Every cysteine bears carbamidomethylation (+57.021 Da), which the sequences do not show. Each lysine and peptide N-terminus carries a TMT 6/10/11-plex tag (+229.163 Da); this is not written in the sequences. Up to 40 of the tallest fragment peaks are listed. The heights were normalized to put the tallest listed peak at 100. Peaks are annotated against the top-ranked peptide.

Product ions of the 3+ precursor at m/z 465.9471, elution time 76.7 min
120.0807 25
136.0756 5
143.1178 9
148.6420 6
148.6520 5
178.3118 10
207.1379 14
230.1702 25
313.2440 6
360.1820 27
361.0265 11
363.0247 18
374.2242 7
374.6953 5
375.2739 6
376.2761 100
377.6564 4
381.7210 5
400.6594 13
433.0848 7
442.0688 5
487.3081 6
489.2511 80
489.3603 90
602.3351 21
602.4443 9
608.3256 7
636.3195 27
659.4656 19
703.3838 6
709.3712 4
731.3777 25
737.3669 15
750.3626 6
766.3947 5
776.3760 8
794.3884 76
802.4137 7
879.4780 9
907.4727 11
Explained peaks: imm F 120.0807, tag ion 230.1702, b2 374.2242, y1 376.2761, b3 489.2511, y2 489.3603, y3 602.4443, a4 608.3256, b4 636.3195, y4 659.4656, a5 709.3712, b5 737.3669, a6 766.3947, b6-H2O 776.3760, b6 794.3884, a7 879.4780, b7 907.4727
Leading candidate: SGDFTGLLK
Posterior probability: 0.99
Modifications: only the fixed ones
Theoretical neutral mass: 1394.8175 Da
Matched intensity: 69%
Backbone bonds with an ion: 7 of 8
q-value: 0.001
Observed mass: 1394.819 Da
Order not shown by the fragments: S1-G2

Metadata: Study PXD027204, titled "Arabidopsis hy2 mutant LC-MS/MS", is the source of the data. Sample: Arabidopsis thaliana. Sample details: strain: Col-4; material: seedlings; genotype: wild type; medium: half-strength Murashige and Skoog, 1% sucrose, agar; fraction: 5. Digestion protease: trypsin. Recorded with HCD fragmentation (instrument: Orbitrap Fusion Lumos).